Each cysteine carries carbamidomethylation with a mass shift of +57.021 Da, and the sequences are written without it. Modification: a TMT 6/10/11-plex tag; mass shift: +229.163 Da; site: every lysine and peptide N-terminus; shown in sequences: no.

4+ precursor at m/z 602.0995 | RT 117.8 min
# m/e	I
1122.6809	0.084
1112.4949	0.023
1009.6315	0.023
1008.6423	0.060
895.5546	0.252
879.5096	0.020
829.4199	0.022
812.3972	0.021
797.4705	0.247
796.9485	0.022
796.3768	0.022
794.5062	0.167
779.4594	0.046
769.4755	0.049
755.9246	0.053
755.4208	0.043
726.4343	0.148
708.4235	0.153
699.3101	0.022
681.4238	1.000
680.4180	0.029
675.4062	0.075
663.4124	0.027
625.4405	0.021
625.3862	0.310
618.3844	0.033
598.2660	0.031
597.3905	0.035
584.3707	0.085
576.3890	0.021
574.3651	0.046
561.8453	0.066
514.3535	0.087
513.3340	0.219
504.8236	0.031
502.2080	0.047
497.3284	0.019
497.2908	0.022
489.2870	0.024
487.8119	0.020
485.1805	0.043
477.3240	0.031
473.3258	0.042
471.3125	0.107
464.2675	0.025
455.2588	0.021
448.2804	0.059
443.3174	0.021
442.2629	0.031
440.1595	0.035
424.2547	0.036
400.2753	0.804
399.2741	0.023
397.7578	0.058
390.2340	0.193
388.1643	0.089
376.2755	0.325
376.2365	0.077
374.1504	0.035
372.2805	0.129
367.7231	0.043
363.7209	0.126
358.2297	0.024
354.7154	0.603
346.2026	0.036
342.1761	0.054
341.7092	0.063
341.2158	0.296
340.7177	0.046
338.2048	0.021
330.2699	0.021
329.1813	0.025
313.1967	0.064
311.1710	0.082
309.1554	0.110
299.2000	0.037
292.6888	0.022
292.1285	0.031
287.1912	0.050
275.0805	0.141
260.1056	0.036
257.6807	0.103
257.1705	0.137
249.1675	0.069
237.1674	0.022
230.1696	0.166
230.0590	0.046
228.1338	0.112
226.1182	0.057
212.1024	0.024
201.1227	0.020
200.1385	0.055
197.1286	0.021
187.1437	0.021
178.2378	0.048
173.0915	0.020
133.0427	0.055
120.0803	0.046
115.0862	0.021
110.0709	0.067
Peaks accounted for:
376.2755 → y1
513.3340 → y2
257.1705 → y2²⁺
584.3707 → y3
292.6888 → y3²⁺
681.4238 → y4
341.2158 → y4²⁺
794.5062 → y5
397.7578 → y5²⁺
895.5546 → y6
448.2804 → y6²⁺
1008.6423 → y7
504.8236 → y7²⁺
1122.6809 → y8
561.8453 → y8²⁺
618.3844 → y9²⁺
675.4062 → y10²⁺
755.4208 → y11²⁺
287.1912 → b1
400.2753 → b2
497.3284 → b3
625.3862 → b4
726.4343 → b5
797.4705 → b6
663.4124 → y4-H2O
708.4235 → b5-H2O
779.4594 → b6-H2O
879.5096 → b7-NH3
372.2805 → a2
597.3905 → a4
769.4755 → a6
173.0915 → int TA
200.1385 → int NL-CO
226.1182 → int PQ
228.1338 → int NL
260.1056 → int VC
275.0805 → int CN
311.1710 → int NIT-H2O
329.1813 → int NIT
342.1761 → int NLN
374.1504 → int VCN
388.1643 → int CNL
442.2629 → int LNIT
455.2588 → int NLNI
502.2080 → int CNLN
110.0709 → imm H
133.0427 → imm C(cam)
230.1696 → tag ion
755.9246 → y11²⁺ 13C
Potential peptides:
1) GLPQTAVCNLNITLPAHK, very high
Modified residues: only the fixed ones; Precursor mass error: +0.9 ppm; Bond coverage: 17 of 17; Protein: Ankyrin 3 (ANK3, A0ABI7YPN3); Protein positions: 1433-1450; Residues the ladder does not order: none

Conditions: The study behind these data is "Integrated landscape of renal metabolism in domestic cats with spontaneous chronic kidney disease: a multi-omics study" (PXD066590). Source species: Felis catus. Recorded for this sample: material: kidney medulla. Protease: trypsin. The mass spectrometer was Orbitrap Fusion Lumos.